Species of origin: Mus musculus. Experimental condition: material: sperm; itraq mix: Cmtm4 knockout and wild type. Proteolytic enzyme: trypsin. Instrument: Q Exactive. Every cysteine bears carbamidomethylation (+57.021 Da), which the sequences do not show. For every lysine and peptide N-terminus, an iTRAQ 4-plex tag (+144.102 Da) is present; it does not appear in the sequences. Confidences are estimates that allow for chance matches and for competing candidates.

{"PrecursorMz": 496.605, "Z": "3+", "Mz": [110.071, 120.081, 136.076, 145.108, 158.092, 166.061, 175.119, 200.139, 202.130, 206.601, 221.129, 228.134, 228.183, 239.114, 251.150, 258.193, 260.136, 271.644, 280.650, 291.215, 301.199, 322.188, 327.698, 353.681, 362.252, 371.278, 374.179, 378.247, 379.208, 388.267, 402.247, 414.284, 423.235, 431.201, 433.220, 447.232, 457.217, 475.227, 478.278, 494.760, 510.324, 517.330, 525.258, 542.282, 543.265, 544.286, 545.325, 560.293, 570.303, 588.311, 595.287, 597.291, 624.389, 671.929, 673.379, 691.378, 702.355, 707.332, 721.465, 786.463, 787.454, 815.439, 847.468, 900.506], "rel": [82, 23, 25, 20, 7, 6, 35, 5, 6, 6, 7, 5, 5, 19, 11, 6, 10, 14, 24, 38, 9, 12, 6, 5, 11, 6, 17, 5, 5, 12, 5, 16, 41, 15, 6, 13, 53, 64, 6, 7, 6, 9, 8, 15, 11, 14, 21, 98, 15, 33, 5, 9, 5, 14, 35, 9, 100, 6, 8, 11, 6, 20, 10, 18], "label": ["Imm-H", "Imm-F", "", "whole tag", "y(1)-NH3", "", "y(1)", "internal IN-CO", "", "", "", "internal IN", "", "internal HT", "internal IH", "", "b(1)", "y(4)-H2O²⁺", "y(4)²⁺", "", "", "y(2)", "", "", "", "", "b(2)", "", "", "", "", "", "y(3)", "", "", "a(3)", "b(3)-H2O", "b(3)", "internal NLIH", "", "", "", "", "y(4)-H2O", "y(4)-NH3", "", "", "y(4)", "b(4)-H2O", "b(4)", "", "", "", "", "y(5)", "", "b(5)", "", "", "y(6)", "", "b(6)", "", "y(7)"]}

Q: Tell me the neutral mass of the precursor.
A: Evaluating 3 × (m/z − 1.00728) gives 1486.793 Da.

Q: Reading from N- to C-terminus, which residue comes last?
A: R, that is, arginine.

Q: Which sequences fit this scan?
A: DNTINLIHTFR (prob. 0.99)

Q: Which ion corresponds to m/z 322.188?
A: The peak at m/z 322.188 is assigned to y(2), which represents the last 2 residues (FR), charge 1+.

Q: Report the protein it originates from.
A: Actin-related protein 2/3 complex subunit 2 (Arpc2, Q9CVB6), residues 238 to 248.

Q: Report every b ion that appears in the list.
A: b1, b2, b3, b4, b5 and b6.